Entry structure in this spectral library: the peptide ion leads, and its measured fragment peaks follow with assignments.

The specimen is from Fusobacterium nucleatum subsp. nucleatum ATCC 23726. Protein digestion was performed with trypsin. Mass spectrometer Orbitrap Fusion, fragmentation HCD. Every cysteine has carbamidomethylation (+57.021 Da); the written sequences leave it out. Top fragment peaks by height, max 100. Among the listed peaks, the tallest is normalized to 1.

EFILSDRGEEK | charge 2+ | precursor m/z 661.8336
120.08 0.170 [immonium F] / 129.10 0.183 [y1-H2O] / 130.09 0.125 [y1-NH3] / 136.08 0.102 / 147.11 0.170 [y1] /
159.08 0.022 [int(GE-CO)] / 171.11 0.030 / 173.45 0.072 / 175.12 0.062 / 185.16 0.025 /
186.09 0.038 / 187.07 0.080 [int(GE)] / 199.18 0.079 [int(IL-CO)] / 201.12 0.036 [int(LS)] / 202.08 0.023 /
204.10 0.036 / 213.16 0.031 / 227.18 0.027 [int(IL)] / 229.12 0.043 / 231.11 0.286 /
233.17 0.090 [int(FI-CO)] / 235.14 0.155 / 240.13 0.057 / 241.12 0.043 / 248.16 0.037 /
249.12 0.994 [a2] / 255.13 0.024 / 258.15 0.171 [y2-H2O] / 259.11 0.208 [b2-H2O] / 261.16 0.046 [int(FI)] /
263.14 0.193 / 270.18 0.024 / 276.16 0.098 [y2] / 277.12 0.781 [b2] / 277.16 0.023 /
283.14 0.030 / 286.14 0.216 / 289.19 0.029 / 300.16 0.103 / 301.15 0.066 [y5-NH3++] /
317.19 0.023 / 340.19 0.036 / 344.20 0.070 / 350.14 0.024 / 354.20 0.086 /
359.17 0.023 [int(SDR)] / 361.25 0.042 / 362.21 0.037 [a3] / 371.23 0.044 / 372.19 0.087 [b3-H2O] /
390.20 0.112 [b3] / 399.22 0.074 / 404.18 0.040 / 410.69 0.022 [y7++] / 418.20 0.027 /
421.21 0.048 / 449.20 0.072 / 462.22 0.042 [y4] / 467.24 0.116 [y8++] / 472.25 0.035 [int(LSDR)] /
489.27 0.025 / 490.23 0.054 / 517.27 0.038 / 523.78 0.118 [y9++] / 534.29 0.024 /
545.23 0.037 / 597.31 0.059 [y10++] / 601.30 0.034 [y5-NH3] / 605.26 0.028 / 618.32 0.185 [y5] /
652.83 0.093 [p-H2O++] / 658.32 0.060 / 674.28 0.058 / 692.29 0.173 / 715.34 0.026 [y6-H2O] /
716.32 0.022 [y6-NH3] / 733.35 0.121 [y6] / 759.37 0.023 / 771.40 0.043 / 787.36 0.105 /
802.37 0.127 [y7-H2O] / 803.36 0.086 [y7-NH3] / 805.37 0.230 / 820.38 0.806 [y7] / 867.39 0.030 /
900.44 0.052 / 915.45 0.138 [y8-H2O] / 916.45 0.094 [y8-NH3] / 918.46 0.126 / 933.46 1.000 [y8] /
1001.51 0.048 / 1019.52 0.067 / 1028.54 0.046 [y9-H2O] / 1029.51 0.085 [b9-H2O] / 1046.55 0.439 [y9] /
1130.55 0.029 / 1148.56 0.049 [a10] / 1158.54 0.043 [b10-H2O] / 1176.55 0.062 [b10] / 1194.57 0.022
Confidence in the match: 0.99

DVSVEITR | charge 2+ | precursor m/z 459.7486
102.06 0.039 [immonium E] / 104.05 0.025 / 110.07 0.079 / 112.09 0.020 [immonium R-NH3] / 120.08 0.129 /
127.09 0.069 / 129.07 0.026 / 129.10 0.335 / 130.09 0.067 / 136.08 0.061 /
141.10 0.021 / 142.09 0.077 / 143.12 0.035 / 147.11 0.114 / 157.13 0.164 /
158.09 0.054 [y1-NH3] / 159.11 0.173 / 166.06 0.024 / 169.10 0.047 / 171.11 0.050 /
173.13 0.073 / 173.46 0.042 / 175.12 0.265 [y1] / 183.11 0.032 / 184.07 0.019 /
185.13 0.055 / 185.17 0.018 / 187.11 1.000 [a2] / 187.14 0.030 [int(IT-CO)] / 197.13 0.037 [int(IT-H2O)] /
199.18 0.027 / 201.12 0.083 [int(VE-CO)] / 203.12 0.020 / 204.13 0.021 / 207.11 0.022 /
212.07 0.018 / 215.10 0.114 [b2] / 215.14 0.072 [int(IT)] / 217.13 0.075 / 229.09 0.024 /
229.12 0.037 [int(VE)] / 234.12 0.018 / 240.13 0.038 / 243.13 0.025 [int(EI)] / 246.18 0.023 /
251.15 0.053 / 259.14 0.099 [y2-NH3] / 260.20 0.044 / 261.16 0.031 / 271.18 0.021 /
274.19 0.032 / 276.17 0.045 [y2] / 284.12 0.070 [b3-H2O] / 288.20 0.018 / 302.14 0.023 [b3] /
312.13 0.030 / 316.15 0.110 [int(SVE)] / 326.17 0.026 / 348.19 0.045 / 358.21 0.024 /
360.16 0.024 / 372.23 0.039 [y3-NH3] / 375.24 0.065 / 389.25 0.125 [y3] / 395.67 0.020 /
402.28 0.050 / 403.23 0.030 / 443.26 0.024 / 450.71 0.021 / 475.19 0.035 /
488.32 0.061 / 500.29 0.029 [y4-H2O] / 503.30 0.019 / 504.28 0.026 / 506.28 0.138 /
507.26 0.020 / 518.29 0.266 [y4] / 531.33 0.043 / 540.28 0.018 / 557.31 0.044 /
587.39 0.035 / 604.28 0.022 / 617.36 0.122 [y5] / 618.32 0.033 / 621.30 0.092 /
622.29 0.024 / 644.41 0.025 / 670.39 0.050 / 671.38 0.020 / 674.39 0.018 /
686.38 0.022 [y6-H2O] / 688.44 0.019 / 704.40 0.566 [y6] / 734.39 0.018 / 750.35 0.040 /
759.44 0.019 / 806.39 0.029 / 807.37 0.215 / 818.44 0.024 / 874.47 0.023
Confidence in the match: 0.99

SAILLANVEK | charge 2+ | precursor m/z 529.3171
102.06 0.073 [immonium E] / 104.05 0.066 / 110.07 0.061 / 120.08 1.000 / 129.10 0.335 [y1-H2O] /
130.09 0.185 [y1-NH3] / 131.08 0.253 [a2] / 136.08 0.101 / 141.10 0.051 / 147.11 0.410 [y1] /
155.12 0.069 / 157.13 0.058 / 159.08 0.286 [b2] / 159.09 0.060 / 171.15 0.075 /
172.12 0.096 / 173.13 0.049 / 173.46 0.049 / 175.12 0.085 / 183.11 0.260 /
185.13 0.065 / 186.09 0.119 / 186.12 0.056 / 187.07 0.048 / 187.11 0.049 /
187.14 0.065 / 191.12 0.056 / 197.13 0.048 / 199.14 0.057 / 199.18 0.253 /
200.14 0.327 / 201.09 0.101 / 201.12 0.101 / 211.11 0.155 / 214.12 0.053 /
216.10 0.055 / 217.10 0.133 / 217.14 0.209 / 226.08 0.051 / 227.14 0.175 /
227.18 0.201 / 228.13 0.289 / 229.12 0.089 / 235.11 0.175 / 240.13 0.055 /
243.11 0.095 / 245.08 0.085 / 249.12 0.080 / 254.15 0.052 [b3-H2O] / 258.15 0.153 [y2-H2O] /
260.20 0.118 / 263.10 0.171 / 272.12 0.102 / 272.16 0.366 [b3] / 276.16 0.172 [y2] /
285.16 0.138 [int(ANV)] / 294.18 0.165 / 298.21 0.048 [int(AIL)] / 299.17 0.180 [int(LAN)] / 300.16 0.050 /
311.17 0.107 / 322.19 0.080 / 327.13 0.055 / 329.18 0.105 / 339.17 0.082 /
344.15 0.052 / 356.19 0.094 / 361.25 0.088 / 365.22 0.114 / 370.25 0.092 /
374.24 0.080 / 375.22 0.115 [y3] / 398.24 0.101 [int(LANV)] / 407.23 0.095 / 412.26 0.074 [int(LLAN)] /
414.20 0.059 [int(ANVE)] / 424.26 0.114 / 458.26 0.049 / 472.24 0.049 [y4-NH3] / 475.29 0.208 /
483.33 0.045 / 485.28 0.091 / 489.27 0.193 [y4] / 494.26 0.072 / 511.33 0.069 /
560.31 0.425 [y5] / 565.30 0.128 / 571.32 0.060 / 586.32 0.050 / 588.37 0.254 /
664.37 0.064 / 673.39 0.590 [y6] / 701.46 0.162 / 786.47 0.452 [y7] / 793.41 0.057 /
811.44 0.101 / 812.49 0.064 / 829.49 0.075 / 899.56 0.061 [y8] / 908.44 0.051
Confidence in the match: 0.99

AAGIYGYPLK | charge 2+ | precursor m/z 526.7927
102.06 0.489 / 104.05 0.304 / 115.09 0.250 [a2] / 120.08 1.000 / 129.10 0.495 [y1-H2O] /
130.05 0.155 / 130.09 0.386 [y1-NH3] / 136.08 0.326 [immonium Y] / 141.07 0.189 / 143.08 0.229 [b2] /
143.12 0.344 / 147.11 0.861 [y1] / 157.13 0.049 / 159.08 0.130 / 169.06 0.415 /
171.11 0.045 / 172.12 0.334 / 173.45 0.178 / 175.09 0.075 / 175.12 0.081 /
177.10 0.138 / 181.06 0.066 / 183.15 0.135 / 185.13 0.194 / 185.16 0.073 /
187.07 0.529 / 191.12 0.060 / 200.10 0.248 [b3] / 201.09 0.060 / 205.10 0.086 /
207.11 0.044 / 211.14 0.148 / 217.10 0.053 / 217.14 0.832 / 219.11 0.090 /
231.11 0.103 / 235.11 0.121 / 244.09 0.050 / 244.17 0.063 / 245.13 0.097 /
249.12 0.103 / 256.17 0.252 / 258.15 0.050 / 260.14 0.068 / 260.20 0.102 [y2] /
263.10 0.074 / 270.11 0.086 / 272.12 0.063 / 276.13 0.183 / 278.15 0.513 /
285.19 0.143 / 288.13 0.045 / 294.18 0.168 / 298.10 0.184 / 309.12 0.163 /
316.13 0.071 / 317.22 0.112 / 318.15 0.134 [int(GYP)] / 332.20 0.069 / 337.12 0.118 /
347.17 0.092 / 347.19 0.049 / 349.19 0.792 / 355.13 0.359 / 357.25 0.692 [y3] /
363.17 0.065 / 365.22 0.055 / 377.00 0.051 / 384.16 0.051 [int(YGY)] / 387.17 0.056 /
389.22 0.049 / 403.23 0.074 / 404.25 0.160 / 432.26 0.061 / 456.19 0.127 /
460.26 0.075 / 462.28 0.288 / 474.20 0.159 / 475.29 0.122 / 494.26 0.057 /
502.19 0.168 / 520.31 0.076 [y4] / 533.24 0.060 / 533.31 0.520 / 555.22 0.044 /
565.30 0.075 / 573.23 0.090 / 577.34 0.147 [y5] / 622.36 0.105 / 680.38 0.115 /
723.40 0.087 / 725.35 0.058 / 737.40 0.284 / 740.40 0.306 [y6] / 793.41 0.048 /
810.44 0.376 / 838.43 0.055 / 908.44 0.045 / 910.51 0.112 [y8] / 923.52 0.083
Confidence in the match: 0.99